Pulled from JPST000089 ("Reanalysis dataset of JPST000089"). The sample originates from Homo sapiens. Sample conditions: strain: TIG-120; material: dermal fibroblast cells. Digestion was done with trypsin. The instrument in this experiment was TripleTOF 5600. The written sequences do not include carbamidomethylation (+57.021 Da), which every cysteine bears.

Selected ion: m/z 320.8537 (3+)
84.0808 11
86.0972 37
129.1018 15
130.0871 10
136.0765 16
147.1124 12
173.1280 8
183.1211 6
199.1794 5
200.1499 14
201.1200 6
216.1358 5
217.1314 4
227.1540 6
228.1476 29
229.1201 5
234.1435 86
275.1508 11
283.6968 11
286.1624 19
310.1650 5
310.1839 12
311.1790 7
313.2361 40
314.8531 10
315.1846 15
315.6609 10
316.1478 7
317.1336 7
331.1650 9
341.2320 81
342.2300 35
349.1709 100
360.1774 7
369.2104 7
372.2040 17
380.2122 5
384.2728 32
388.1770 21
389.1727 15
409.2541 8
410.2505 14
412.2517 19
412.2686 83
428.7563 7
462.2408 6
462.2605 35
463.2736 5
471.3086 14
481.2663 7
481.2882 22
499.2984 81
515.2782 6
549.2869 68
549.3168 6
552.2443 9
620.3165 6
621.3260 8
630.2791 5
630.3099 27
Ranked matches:
#1 RALASIDSK - 99%
Calculated monoisotopic mass: 959.5400 Da | Precursor error: -0.8 ppm | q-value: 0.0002 | Protein: Vinculin (VCL, P18206) | Residues: 268-276 | Organism: Homo sapiens
Labelled peaks: 84.0808 is Imm-K-NH3 | 86.0972 is Imm-L/I | 129.1018 is y1-H2O | 130.0871 is y1-NH3 | 147.1124 is y1 | 200.1499 is a2 | 216.1358 is y2-H2O | 228.1476 is b2 | 229.1201 is int. ID | 234.1435 is y2 | 275.1508 is y5++ | 313.2361 is a3 | 314.8531 is precursor-H2O+++ | 315.1846 is precursor-NH3+++ | 316.1478 is int. SID | 331.1650 is y3-H2O | 341.2320 is b3 | 349.1709 is y3 | 384.2728 is a4 | 412.2686 is b4 | 462.2605 is y4 | 481.2882 is b5-H2O | 499.2984 is b5 | 549.2869 is y5 | 620.3165 is y6